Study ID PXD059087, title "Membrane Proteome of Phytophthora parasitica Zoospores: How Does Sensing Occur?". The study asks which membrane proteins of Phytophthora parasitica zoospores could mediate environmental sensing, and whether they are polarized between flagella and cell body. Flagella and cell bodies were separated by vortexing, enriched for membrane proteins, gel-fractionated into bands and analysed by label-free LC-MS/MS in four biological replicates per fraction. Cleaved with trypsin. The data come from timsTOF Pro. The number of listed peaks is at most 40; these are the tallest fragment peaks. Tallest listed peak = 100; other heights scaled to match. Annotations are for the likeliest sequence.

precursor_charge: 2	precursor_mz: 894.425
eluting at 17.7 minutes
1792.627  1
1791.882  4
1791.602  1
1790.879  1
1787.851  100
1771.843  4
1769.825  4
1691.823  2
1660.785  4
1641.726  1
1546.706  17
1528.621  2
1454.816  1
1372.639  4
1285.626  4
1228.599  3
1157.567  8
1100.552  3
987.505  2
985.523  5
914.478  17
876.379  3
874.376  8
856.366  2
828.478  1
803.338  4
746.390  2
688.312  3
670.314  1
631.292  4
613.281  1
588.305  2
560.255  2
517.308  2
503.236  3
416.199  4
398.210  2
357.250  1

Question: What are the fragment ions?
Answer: 357.25 y3 +PLK | 746.39 y7 | 914.48 y9 +PA | 985.52 y10 +A | 1100.55 y11 +D | 1157.57 y12 +G | 1228.60 y13 +A | 1285.63 y14 +G | 1372.64 y15 +S | 1546.71 y16 +C(+71.04) | 416.20 b4 | 503.24 b5 +S | 560.26 b6 +G | 631.29 b7 +A | 688.31 b8 +G | 803.34 b9 +D | 874.38 b10 +A | 1641.73 b18 | 613.28 b7-18 | 856.37 b10-18 | 1787.85 p

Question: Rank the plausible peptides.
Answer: GAIC(+71.04)SGAGDAPAGTAC(+57.02)PLK
Estimated probability: 90%
Next best: -

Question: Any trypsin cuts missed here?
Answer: None present.